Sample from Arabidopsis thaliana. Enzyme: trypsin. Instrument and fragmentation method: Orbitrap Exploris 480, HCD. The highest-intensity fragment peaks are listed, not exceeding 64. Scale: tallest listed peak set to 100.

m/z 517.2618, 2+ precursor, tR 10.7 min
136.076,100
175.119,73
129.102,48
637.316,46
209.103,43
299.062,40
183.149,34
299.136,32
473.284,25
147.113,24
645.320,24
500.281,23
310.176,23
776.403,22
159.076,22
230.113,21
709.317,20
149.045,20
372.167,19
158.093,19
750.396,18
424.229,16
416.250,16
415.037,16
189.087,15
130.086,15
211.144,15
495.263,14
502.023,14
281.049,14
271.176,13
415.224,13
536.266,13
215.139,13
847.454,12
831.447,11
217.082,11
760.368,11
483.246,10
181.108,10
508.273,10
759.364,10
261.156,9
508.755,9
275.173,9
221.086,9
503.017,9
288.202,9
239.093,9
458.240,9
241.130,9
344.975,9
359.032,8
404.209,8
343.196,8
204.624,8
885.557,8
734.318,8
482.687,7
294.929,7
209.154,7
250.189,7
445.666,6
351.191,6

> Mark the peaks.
{"y1-H2O": 129.102, "y1-NH3": 130.086, "y1": 147.113, "a2": 159.076, "y2": 261.156, "y8-H2O++": 415.224, "y8++": 424.229, "precursor-NH3++": 508.755, "y5": 536.266, "y6": 637.316, "y7": 750.396, "y8": 847.454}

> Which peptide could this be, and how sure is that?
DAPLTSSTNK (99%)